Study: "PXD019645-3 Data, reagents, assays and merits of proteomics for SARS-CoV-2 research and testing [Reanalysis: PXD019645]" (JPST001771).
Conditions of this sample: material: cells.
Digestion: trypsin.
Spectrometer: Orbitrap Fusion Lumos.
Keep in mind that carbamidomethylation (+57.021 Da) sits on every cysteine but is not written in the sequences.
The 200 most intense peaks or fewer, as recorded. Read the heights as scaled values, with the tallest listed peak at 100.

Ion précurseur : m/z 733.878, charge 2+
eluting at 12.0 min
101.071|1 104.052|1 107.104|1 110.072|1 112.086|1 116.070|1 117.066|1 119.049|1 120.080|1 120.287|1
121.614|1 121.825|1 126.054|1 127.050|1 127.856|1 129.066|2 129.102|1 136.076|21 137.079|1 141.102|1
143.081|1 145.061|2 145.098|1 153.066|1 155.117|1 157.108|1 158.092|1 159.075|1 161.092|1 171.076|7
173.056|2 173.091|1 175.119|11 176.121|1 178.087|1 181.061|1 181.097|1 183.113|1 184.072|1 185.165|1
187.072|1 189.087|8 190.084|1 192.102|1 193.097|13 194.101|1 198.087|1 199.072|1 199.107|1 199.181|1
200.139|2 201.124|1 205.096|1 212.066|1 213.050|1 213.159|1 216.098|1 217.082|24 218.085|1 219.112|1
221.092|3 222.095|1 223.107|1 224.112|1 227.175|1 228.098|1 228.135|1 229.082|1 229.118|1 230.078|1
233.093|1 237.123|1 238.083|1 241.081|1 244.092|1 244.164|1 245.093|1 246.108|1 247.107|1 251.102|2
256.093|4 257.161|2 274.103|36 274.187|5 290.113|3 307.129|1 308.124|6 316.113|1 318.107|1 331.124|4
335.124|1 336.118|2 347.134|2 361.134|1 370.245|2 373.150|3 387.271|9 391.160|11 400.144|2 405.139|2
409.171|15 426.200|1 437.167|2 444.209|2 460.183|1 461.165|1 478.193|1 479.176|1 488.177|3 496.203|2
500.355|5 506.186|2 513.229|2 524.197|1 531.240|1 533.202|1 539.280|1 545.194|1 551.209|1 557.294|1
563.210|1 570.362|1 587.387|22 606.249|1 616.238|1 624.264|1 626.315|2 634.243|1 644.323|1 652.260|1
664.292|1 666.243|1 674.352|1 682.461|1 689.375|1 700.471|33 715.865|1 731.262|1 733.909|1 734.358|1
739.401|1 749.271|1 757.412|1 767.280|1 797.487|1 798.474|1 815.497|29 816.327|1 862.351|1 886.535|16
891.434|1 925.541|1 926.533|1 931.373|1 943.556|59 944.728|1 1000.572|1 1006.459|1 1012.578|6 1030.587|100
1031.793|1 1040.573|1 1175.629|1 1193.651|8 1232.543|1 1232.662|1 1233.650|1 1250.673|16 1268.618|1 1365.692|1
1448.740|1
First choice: TDGYSGADISIIVR (0.99)
PTMs: none
Chemical formula: C63H103N17O23
Calculated mass: 1465.7413 Da
Intensity explained: 86%
Neutral mass: 1465.741 Da
Order taken from the database: none
Annotated peaks: 175.119: y1 +R; 274.187: y2 +V; 387.271: y3 +I; 500.355: y4 +I; 587.387: y5 +S; 700.471: y6 +I; 815.497: y7 +D; 886.535: y8 +A; 943.556: y9 +G; 1030.587: y10 +S; 1193.651: y11 +Y; 1250.673: y12 +G; 1365.692: y13 +D; 217.082: b2 +TD; 274.103: b3 +G; 437.167: b4 +Y; 524.197: b5 +S; 652.260: b7 +GA; 767.280: b8 +D; 157.108: y1-18; 158.092: y1-17; 257.161: y2-17; 370.245: y3-17; 570.362: y5-17; 682.461: y6-18; 797.487: y7-18; 798.474: y7-17; 925.541: y9-18; 926.533: y9-17; 1012.578: y10-18; 1232.662: y12-18; 1233.650: y12-17; 674.352: y13-18^2; 199.072: b2-18; 256.093: b3-18; 506.186: b5-18; 563.210: b6-18; 634.243: b7-18; 749.271: b8-18; 862.351: b9-18; 189.087: a2; 246.108: a3; 409.171: a4; 496.203: a5; 624.264: a7; 101.071: int. GA-28; 117.066: int. SG-28; 127.050: int. SG-18; 129.066: int. GA; 145.061: int. SG; 159.075: int. AD-28; 173.056: int. DG; 183.113: int. IS-18; 185.165: int. IV-28; 187.072: int. AD; 193.097: int. GY-28; 198.087: int. SGA-18; 199.181: int. II-28; 201.124: int. IS; 213.159: int. IV; 216.098: int. SGA; 221.092: int. GY; 223.107: int. YS-28; 227.175: int. II; 229.118: int. DI; 233.093: int. YS-18; 244.092: int. GAD; 251.102: int. YS; 290.113: int. GYS-18; 308.124: int. GYS; 331.124: int. SGAD; 336.118: int. DGY; 112.086: R-17 immonium; 136.076: Y immonium; 137.079: Y immonium isotope; 176.121: y1 isotope; 194.101: int. GY-28 isotope; 218.085: b2 isotope; 222.095: int. GY isotope; 224.112: int. YS-28 isotope; 245.093: int. GAD isotope